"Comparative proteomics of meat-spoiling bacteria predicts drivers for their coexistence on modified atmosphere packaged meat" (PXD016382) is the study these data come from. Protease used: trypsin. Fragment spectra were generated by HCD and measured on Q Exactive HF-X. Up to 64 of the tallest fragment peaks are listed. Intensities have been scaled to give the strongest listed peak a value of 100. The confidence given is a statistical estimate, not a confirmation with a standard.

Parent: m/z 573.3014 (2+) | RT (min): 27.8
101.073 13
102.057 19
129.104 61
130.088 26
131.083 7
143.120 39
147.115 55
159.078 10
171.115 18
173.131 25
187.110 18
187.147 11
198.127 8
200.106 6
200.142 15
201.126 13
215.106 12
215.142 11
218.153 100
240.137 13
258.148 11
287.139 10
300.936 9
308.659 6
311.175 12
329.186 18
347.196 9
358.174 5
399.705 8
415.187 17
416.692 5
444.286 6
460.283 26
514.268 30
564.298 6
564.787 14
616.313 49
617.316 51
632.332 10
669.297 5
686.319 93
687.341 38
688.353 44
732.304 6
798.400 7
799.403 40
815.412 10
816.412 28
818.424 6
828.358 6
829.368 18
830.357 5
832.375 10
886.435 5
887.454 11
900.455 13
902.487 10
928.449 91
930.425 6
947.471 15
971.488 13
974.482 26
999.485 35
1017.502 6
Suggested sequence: RIEDGDIEAK
ID confidence: confident, 99%
Mods: none
Elemental formula: C47H80N14O19
Calculated mass: 1144.5724 Da
Mass error: +13.8 ppm
Intensity explained: 53%
Cleavages seen: 5 of 9
Protein's organism: Leuconostoc gelidum
Identified fragments:
101.073 13 none
102.057 19 imm. E
129.104 61 y1-18
130.088 26 y1-17
131.083 7 none
143.120 39 none
147.115 55 y1
159.078 10 none
171.115 18 none
173.131 25 none
187.110 18 none
187.147 11 none
198.127 8 none
200.106 6 none
200.142 15 y2-18
201.126 13 y2-17
215.106 12 none
215.142 11 none
218.153 100 y2
240.137 13 none
258.148 11 none
287.139 10 none
300.936 9 none
308.659 6 none
311.175 12 none
329.186 18 y3-18
347.196 9 y3
358.174 5 none
399.705 8 none
415.187 17 internal-IEDG
416.692 5 none
444.286 6 none
460.283 26 y4
514.268 30 b4
564.298 6 precursor-18^2
564.787 14 precursor-17^2
616.313 49 none
617.316 51 none
632.332 10 y6
669.297 5 b6-17
686.319 93 b6
687.341 38 none
688.353 44 none
732.304 6 none
798.400 7 none
799.403 40 b7
815.412 10 none
816.412 28 none
818.424 6 none
828.358 6 none
829.368 18 none
830.357 5 none
832.375 10 none
886.435 5 none
887.454 11 none
900.455 13 a8
902.487 10 none
928.449 91 b8
930.425 6 none
947.471 15 none
971.488 13 y9-18
974.482 26 none
999.485 35 b9
1017.502 6 none